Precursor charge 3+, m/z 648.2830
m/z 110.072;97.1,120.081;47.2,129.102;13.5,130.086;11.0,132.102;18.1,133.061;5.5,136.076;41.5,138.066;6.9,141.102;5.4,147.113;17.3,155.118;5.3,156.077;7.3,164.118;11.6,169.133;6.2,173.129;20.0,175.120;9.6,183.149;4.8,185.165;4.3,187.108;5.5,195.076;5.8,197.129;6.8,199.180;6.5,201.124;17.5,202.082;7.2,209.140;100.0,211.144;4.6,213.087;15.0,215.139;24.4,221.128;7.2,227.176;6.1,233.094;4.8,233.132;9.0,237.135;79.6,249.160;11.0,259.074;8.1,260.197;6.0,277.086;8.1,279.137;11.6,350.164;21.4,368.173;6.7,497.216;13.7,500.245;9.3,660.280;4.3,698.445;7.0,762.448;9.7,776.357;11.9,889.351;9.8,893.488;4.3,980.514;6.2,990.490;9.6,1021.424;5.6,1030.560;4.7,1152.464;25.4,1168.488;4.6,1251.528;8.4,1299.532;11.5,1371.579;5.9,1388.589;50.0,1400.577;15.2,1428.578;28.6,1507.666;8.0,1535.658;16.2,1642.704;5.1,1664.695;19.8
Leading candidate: HVMEYNDLRDDFEM[Oxidation]L
Confidence: firm
Elemental formula: C83H123N21O29S2; Mass error: +1.8 ppm; Cleavages seen: 9 of 14; Measured neutral mass: 1941.827 Da; Stretches of unproven order: H1-V2, N6-D7, L8-D11
Assigned peaks:
132.102 y(1)
279.137 y(2)
237.135 b(2)
368.173 b(3)
497.216 b(4)
660.280 b(5)
889.351 b(7)
1388.589 b(11)
1535.658 b(12)
1664.695 b(13)
215.139 y(2)-CH4SO
990.490 y(8)-CH4SO
1642.704 y(13)-CH4SO
350.164 b(3)-H2O
209.140 a(2)
1507.666 a(12)
259.074 int. EM[Oxidation]-H2O
277.086 int. EM[Oxidation]
500.245 int. DLRD
110.072 imm H
120.081 imm F
136.076 imm Y

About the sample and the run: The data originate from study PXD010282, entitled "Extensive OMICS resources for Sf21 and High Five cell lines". Organisms in this study: Spodoptera frugiperda and Trichoplusia ni. Sample conditions: strain: Sf21; material: cells; extract: tryptic peptides, high pH reversed-phase prefractionated; method: MaxQuant Andromeda peak list, HCD FTMS. Protein cleavage by trypsin. Processing: isotope clusters collapsed and converted to charge 1; other peaks left as measured.